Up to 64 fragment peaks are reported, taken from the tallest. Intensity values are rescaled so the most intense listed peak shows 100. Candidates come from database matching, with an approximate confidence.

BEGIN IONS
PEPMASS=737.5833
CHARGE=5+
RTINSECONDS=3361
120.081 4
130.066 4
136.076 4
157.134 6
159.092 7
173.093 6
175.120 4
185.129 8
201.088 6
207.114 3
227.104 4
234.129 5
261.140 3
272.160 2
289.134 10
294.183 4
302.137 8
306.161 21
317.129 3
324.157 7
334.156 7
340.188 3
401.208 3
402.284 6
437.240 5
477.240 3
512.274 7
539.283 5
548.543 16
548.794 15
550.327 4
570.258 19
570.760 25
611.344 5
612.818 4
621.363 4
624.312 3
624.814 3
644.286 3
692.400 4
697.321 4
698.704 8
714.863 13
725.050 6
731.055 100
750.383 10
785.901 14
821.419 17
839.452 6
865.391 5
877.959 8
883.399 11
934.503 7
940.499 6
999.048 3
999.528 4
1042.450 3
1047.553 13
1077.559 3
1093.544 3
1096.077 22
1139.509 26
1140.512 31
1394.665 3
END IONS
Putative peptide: LASFYDWPLTAEVPPELLAAAGFFHTGHQDKVR
Match confidence: 0.99
PTMs: none
Precursor error: +6.2 ppm
Intensity explained: 63%
Cleavages seen: 20 of 32
Taxon: Homo sapiens
Measured neutral mass: 3682.880 Da
Ion assignments:
- 120.081: F immonium
- 136.076: Y immonium
- 157.134: a2
- 159.092: W immonium
- 173.093: int(TA)
- 175.120: y1
- 185.129: b2
- 201.088: int(AE)
- 227.104: int(PE)
- 272.160: b3
- 294.183: int(VPP)
- 302.137: int(TAE)
- 324.157: int(PPE)
- 340.188: int(PEL)
- 402.284: y3
- 437.240: int(PPEL)
- 512.274: int(PLTAE)
- 539.283: y9²⁺
- 550.327: int(PPELL)
- 611.344: int(PLTAEV)
- 612.818: y10²⁺
- 621.363: int(PPELLA)
- 697.321: b6
- 698.704: y19³⁺
- 714.863: y12²⁺
- 731.055: y20³⁺
- 750.383: y13²⁺
- 785.901: y14²⁺
- 821.419: y15²⁺
- 839.452: y7
- 865.391: b7-H2O
- 877.959: y16²⁺
- 883.399: b7
- 934.503: y17²⁺
- 940.499: y8
- 1047.553: y19²⁺
- 1077.559: y9
- 1093.544: b9
- 1096.077: y20²⁺
- 1394.665: b12

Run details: Origin (species): Homo sapiens. Protein digestion was performed with trypsin. Fragmentation was carried out by HCD.